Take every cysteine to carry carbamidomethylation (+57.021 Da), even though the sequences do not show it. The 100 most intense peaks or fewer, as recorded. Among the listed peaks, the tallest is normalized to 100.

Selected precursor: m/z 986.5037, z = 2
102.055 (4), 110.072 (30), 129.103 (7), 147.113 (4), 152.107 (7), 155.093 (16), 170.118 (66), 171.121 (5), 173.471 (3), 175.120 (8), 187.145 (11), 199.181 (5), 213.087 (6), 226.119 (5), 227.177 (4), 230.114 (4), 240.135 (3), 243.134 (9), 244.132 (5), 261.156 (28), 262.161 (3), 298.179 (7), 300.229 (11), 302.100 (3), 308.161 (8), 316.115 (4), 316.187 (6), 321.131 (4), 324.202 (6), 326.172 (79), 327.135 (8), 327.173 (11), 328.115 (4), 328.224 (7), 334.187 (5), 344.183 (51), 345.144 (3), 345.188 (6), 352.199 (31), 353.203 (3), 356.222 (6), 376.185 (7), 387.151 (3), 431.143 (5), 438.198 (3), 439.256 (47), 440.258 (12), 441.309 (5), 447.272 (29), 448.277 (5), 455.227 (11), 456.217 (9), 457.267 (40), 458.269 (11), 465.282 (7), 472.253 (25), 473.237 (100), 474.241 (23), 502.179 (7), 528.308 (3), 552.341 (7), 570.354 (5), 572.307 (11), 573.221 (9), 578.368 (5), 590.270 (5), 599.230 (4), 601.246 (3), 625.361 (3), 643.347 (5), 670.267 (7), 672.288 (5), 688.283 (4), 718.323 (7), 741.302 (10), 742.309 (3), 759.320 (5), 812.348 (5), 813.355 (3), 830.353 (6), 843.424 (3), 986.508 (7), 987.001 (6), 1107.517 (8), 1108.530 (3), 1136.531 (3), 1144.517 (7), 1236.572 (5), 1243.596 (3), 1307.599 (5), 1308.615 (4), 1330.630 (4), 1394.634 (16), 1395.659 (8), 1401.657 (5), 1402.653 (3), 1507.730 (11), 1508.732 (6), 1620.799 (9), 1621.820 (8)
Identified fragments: 352.20 is b(2), 110.07 is imm H, 447.27 is b(3)-H2O, 1394.63 is y(11), 1507.73 is y(12), 1620.80 is y(13), 175.12 is y(1), 1107.52 is y(8), 986.51 is precursor^2+, 465.28 is b(3), 718.32 is y(5), 324.20 is a(2), 1508.73 is y(12) M+1, 830.35 is y(6)-NH3, 987.00 is precursor^2+ M+1, 1236.57 is y(9), 448.28 is b(3)-H2O M+1, 1307.60 is y(10), 334.19 is b(2)-H2O, 578.37 is b(4), 590.27 is y(4), 102.06 is imm E, 353.20 is b(2) M+1, 1108.53 is y(8) M+1
Possible sequences:
1. HK(hib)LLSAEFLEQHYDR: 85%
Calculated monoisotopic mass: 1970.9850 Da; Precursor mass error: +4.0 ppm; Bonds covered: 9 of 14; Species: Mus musculus; Neutral mass: 1970.993 Da

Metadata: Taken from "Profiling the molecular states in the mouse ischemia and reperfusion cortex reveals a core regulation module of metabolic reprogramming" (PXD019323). The sample analysed here came from Mus musculus. Brain tissue lysed in 8 M urea, reduced, alkylated, trypsin digested; lactylpeptides enriched with pan anti-lactyllysine antibody beads; nanoLC (EASY-nLC 1000, 15 cm C18) on Q Exactive Plus, DDA top 12. Protein cleavage by trypsin. Fragmentation by HCD; spectra measured on Q Exactive Plus.